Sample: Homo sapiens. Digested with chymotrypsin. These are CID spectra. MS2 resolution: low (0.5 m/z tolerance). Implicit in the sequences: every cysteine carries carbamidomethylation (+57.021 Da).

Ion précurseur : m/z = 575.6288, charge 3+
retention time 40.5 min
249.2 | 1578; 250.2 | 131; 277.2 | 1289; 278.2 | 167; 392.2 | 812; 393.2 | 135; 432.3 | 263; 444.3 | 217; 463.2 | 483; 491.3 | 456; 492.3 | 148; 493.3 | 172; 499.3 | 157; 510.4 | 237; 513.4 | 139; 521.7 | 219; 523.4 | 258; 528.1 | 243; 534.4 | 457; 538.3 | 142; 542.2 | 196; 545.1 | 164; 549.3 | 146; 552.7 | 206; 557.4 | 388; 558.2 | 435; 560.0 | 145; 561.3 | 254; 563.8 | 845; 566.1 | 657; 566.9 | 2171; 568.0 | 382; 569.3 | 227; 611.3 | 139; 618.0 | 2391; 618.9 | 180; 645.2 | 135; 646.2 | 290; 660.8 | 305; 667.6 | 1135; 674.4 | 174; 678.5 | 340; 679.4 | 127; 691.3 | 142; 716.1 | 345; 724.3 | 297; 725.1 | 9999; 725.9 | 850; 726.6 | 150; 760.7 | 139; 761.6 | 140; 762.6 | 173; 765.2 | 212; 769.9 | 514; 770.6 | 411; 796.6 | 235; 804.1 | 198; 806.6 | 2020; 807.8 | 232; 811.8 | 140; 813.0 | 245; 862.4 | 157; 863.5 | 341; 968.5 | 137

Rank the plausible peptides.
IYEVSNRPSGVSNRF (confidence 0.99)

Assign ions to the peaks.
523.4	y4
863.5	y8
510.4	y9^2
725.1	y13^2
806.6	y14^2
277.2	b2
249.2	a2